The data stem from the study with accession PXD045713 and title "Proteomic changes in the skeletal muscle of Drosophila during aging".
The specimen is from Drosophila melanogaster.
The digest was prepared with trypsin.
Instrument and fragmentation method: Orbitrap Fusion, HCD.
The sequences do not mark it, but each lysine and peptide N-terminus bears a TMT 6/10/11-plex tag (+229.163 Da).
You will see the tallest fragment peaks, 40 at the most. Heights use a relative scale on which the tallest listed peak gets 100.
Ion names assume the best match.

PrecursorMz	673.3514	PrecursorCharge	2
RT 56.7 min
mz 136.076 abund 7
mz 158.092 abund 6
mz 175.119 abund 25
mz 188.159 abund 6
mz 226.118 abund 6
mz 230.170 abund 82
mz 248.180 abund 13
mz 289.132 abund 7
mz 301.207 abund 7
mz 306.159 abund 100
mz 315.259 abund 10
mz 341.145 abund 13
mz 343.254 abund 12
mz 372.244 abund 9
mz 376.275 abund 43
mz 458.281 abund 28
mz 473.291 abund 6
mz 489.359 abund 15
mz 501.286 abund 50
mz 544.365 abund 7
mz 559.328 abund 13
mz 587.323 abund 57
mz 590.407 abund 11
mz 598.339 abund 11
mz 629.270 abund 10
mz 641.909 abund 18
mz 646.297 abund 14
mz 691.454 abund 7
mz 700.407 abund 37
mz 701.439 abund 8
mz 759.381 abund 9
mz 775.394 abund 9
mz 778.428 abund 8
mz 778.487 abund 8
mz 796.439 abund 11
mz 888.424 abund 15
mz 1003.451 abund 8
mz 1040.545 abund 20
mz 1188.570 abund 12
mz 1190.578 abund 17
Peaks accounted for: 158.092: y1-NH3 | 175.119: y1 | 226.118: internal PQ | 230.170: intact tag | 289.132: y2-NH3 | 306.159: y2 | 315.259: a1 | 341.145: internal PQD | 343.254: b1 | 458.281: b2 | 559.328: a3 | 587.323: b3 | 629.270: y5-NH3 | 646.297: y5 | 700.407: b4 | 759.381: y6 | 888.424: y7 | 1003.451: y8 | 1040.545: b7
What it could be:
1. LDEIPQDMR [very high]
Modified residues: only the fixed ones | Intensity explained: 62% | Bond coverage: 6 of 8 | From protein: Elongation factor G, mitochondrial (mEFG1, Q9VM33) | Position in protein: 231-239